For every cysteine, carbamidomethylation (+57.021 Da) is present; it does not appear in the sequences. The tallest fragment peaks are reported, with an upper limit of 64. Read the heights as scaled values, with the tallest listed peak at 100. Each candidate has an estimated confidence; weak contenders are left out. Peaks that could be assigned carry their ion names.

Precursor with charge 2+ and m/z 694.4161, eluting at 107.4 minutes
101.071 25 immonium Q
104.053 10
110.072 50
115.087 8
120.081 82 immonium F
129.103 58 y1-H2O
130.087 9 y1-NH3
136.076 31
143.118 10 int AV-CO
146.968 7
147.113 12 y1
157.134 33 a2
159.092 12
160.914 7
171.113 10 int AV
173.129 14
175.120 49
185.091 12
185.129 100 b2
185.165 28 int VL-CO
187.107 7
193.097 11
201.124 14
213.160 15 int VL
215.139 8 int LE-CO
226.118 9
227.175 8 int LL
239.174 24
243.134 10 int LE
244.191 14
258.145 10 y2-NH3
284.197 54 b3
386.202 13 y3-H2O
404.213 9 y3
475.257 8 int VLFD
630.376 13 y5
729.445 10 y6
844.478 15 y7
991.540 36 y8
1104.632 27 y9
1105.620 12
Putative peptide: LAVLFDVLLEQK (confident, 99%)
Formula: C66H110N14O18; Error: +3.9 ppm; Explained intensity: 67%; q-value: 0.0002; From protein: PilT-like protein (Q8VQX8); Protein positions: 6-17; Organism: Myxococcus xanthus

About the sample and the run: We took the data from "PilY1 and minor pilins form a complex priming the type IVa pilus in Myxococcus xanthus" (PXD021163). Sample organism: Myxococcus xanthus DK 1622. Conditions of this sample: strain: DK1622 derivative. Enzymatic digestion was performed using trypsin. Which instrument? Q Exactive.